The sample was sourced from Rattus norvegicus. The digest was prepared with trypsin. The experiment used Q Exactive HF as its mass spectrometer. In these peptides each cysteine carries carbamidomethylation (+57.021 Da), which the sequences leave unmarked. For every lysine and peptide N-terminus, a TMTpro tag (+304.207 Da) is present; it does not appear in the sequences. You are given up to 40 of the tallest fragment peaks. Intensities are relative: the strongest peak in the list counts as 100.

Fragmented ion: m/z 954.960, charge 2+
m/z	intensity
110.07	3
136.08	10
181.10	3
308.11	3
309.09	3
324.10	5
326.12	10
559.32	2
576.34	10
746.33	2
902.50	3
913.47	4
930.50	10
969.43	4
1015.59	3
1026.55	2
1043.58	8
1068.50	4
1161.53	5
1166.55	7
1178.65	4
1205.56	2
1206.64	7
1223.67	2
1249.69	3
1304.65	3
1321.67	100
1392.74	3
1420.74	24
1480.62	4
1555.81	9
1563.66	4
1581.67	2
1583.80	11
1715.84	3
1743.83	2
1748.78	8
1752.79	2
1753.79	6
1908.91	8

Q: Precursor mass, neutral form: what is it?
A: 1907.905 Da, obtained as 2 × (m/z − 1.00728).

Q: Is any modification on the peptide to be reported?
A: Modifications to report: none.

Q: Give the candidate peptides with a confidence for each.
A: RDPQELYDVYCF
Chance of being right: 99%
Alternatives: none found

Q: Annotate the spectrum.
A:
136.08  immonium Y
308.11  y2-H2O
324.10  int. YC
326.12  y2
559.32  b2-NH3
576.34  b2
746.33  int. PQELYD
902.50  a5
913.47  b5-NH3
930.50  b5
1015.59  a6
1026.55  b6-NH3
1043.58  b6
1178.65  a7
1206.64  b7
1304.65  b8-NH3
1321.67  b8
1392.74  a9
1420.74  b9
1555.81  a10
1583.80  b10
1715.84  a11
1743.83  b11
1908.91  prec

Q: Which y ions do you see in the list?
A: y2.